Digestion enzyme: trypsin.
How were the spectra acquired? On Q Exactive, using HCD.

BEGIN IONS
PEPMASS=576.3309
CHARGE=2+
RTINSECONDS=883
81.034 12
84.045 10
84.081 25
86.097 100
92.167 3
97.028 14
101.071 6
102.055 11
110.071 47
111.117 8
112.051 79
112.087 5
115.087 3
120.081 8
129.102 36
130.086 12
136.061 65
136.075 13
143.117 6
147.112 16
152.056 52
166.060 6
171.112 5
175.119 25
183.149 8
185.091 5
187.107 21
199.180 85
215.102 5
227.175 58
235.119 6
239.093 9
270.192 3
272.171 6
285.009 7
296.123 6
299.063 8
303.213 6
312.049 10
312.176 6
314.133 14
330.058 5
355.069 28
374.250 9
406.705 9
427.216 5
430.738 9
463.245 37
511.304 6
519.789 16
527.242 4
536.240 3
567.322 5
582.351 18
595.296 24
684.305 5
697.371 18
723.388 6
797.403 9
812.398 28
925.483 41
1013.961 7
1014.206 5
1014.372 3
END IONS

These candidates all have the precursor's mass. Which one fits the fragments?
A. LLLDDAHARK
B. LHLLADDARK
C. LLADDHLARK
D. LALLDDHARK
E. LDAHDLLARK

Option A: LLLDDAHARK.

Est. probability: 0.99
Assigned peaks: imm K-NH3 = 84.081 | imm L/I = 86.097 | imm H = 110.071 | imm R-NH3 = 112.087 | y1-H2O = 129.102 | y1-NH3 = 130.086 | y1 = 147.112 | a2 = 199.180 | b2 = 227.175 | y2 = 303.213 | y3 = 374.250 | y7^2 = 406.705 | y8^2 = 463.245 | y4 = 511.304 | y9^2 = 519.789 | prec-H2O^2 = 567.322 | y5 = 582.351 | y6 = 697.371 | y7 = 812.398 | y8 = 925.483